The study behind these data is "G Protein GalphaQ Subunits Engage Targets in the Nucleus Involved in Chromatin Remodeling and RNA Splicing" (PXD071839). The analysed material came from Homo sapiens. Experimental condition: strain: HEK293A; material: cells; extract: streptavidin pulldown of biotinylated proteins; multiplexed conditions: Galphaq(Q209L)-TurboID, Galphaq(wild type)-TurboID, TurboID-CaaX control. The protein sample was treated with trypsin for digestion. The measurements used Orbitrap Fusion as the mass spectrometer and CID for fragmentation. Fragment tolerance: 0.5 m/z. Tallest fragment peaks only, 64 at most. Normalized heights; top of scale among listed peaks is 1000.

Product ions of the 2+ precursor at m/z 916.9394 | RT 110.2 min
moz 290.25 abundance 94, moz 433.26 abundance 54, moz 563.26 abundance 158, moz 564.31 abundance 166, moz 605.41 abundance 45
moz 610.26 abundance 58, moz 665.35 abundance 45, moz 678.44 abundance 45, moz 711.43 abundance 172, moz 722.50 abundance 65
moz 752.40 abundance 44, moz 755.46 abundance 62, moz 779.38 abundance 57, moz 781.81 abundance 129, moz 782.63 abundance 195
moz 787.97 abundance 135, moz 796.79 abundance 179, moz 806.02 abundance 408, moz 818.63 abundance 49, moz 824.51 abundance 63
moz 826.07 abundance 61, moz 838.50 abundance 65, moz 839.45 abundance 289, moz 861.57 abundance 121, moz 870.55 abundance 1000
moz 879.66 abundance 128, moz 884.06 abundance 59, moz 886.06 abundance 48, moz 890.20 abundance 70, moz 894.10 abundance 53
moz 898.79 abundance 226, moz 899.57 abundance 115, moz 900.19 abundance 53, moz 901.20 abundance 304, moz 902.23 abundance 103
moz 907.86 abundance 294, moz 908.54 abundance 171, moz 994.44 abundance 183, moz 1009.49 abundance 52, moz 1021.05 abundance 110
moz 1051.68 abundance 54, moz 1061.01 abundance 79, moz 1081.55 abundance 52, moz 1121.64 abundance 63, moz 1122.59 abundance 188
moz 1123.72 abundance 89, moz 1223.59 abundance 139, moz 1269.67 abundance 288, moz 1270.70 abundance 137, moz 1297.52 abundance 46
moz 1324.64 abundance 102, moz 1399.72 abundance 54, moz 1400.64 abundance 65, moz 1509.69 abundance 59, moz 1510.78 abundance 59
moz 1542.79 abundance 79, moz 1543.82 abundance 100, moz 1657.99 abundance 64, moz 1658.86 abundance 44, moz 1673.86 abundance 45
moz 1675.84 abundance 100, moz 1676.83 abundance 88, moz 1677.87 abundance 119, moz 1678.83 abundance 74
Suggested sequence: [TMTpro]-AGMTSSPDATTGQTFG
How sure: 99%
PTMs: a TMTpro tag on the N-terminus
Molecular formula: C70[13C]7H122N18[15N]2O29S
Calculated mass: 1831.8583 Da
Error: +3.3 ppm
Taxon: Homo sapiens
Peak assignments: parent-H2O 2+ at 907.86, b6 at 839.45, y13 at 1269.67, b9 at 1122.59, y10 at 994.44, y7 at 711.43, b3 at 564.31, b10 at 1223.59, y13 isotope at 1270.70, b11 at 1324.64, b9 isotope at 1123.72, y14 at 1400.64, b13 isotope at 1510.78, b13 at 1509.69, y6 at 610.26, b8 at 1051.68, b2 at 433.26, y11 at 1081.55, b4 at 665.35, b5 at 752.40